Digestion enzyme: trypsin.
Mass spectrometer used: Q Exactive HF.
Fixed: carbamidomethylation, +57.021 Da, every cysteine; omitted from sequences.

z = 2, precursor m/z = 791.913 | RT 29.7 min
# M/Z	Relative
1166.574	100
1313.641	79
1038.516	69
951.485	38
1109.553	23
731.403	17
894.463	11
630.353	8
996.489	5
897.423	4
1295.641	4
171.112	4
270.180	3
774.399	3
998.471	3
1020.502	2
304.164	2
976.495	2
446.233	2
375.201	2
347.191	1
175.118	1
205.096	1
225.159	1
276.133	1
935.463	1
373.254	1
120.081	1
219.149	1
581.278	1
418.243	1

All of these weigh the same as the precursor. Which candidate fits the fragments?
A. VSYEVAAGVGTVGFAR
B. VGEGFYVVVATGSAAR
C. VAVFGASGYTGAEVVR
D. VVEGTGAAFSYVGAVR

The answer is C. Matched b and y ions per candidate: 1 for A, 1 for B, 12 for C and 1 for D.

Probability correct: 99%
Assignments: 1166.574 [y12]; 1313.641 [y13]; 1038.516 [y10]; 951.485 [y9]; 1109.553 [y11]; 731.403 [y7]; 894.463 [y8]; 630.353 [y6]; 1295.641 [y13-H2O]; 171.112 [b2]; 270.180 [b3]; 1020.502 [y10-H2O]; 304.164 [int. VFG]; 375.201 [int. AVFG]; 175.118 [y1]; 205.096 [int. FG]; 276.133 [int. FGA]; 935.463 [b10-H2O]; 373.254 [y3]; 120.081 [immonium F]